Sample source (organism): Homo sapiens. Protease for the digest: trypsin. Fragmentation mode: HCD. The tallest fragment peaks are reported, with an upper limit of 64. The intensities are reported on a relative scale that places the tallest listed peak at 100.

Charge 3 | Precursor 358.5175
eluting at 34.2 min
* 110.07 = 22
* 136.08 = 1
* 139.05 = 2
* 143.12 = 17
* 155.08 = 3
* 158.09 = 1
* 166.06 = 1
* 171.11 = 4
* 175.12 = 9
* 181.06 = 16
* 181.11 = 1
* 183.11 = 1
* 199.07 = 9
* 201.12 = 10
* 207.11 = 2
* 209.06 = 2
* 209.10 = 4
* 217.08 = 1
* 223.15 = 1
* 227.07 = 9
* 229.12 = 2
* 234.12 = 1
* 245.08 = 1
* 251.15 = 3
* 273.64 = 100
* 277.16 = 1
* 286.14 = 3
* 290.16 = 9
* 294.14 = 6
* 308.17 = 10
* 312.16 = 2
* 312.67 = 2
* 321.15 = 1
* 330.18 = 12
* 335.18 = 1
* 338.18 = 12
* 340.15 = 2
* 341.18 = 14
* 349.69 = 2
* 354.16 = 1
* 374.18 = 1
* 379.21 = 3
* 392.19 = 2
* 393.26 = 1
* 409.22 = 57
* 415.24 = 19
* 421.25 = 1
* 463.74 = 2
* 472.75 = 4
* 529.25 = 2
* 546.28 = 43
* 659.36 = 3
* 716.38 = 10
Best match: EDLGLHAYR
Certainty: secure, 99%
Share of listed intensity explained: 83%
Stretches of unproven order: none
Assignments: H immonium 110.07, Y immonium 136.08, int. LG-28 143.12, y1-17 158.09, int. LG 171.11, y1 175.12, int. HA-28 181.11, int. DL-28 201.12, int. HA 209.10, a2 217.08, int. LH-28 223.15, b2-18 227.07, int. DL 229.12, b2 245.08, int. LH 251.15, y4^2+ 273.64, y7^3+ 277.16, int. DLG 286.14, int. GLH 308.17, y2-17 321.15, y5^2+ 330.18, y2 338.18, b3-18 340.15, int. GLHA 379.21, y3-17 392.19, y3 409.22, y7^2+ 415.24, int. LGLH 421.25, y8-18^2+ 463.74, y8^2+ 472.75, y4-17 529.25, y4 546.28, y5 659.36, y6 716.38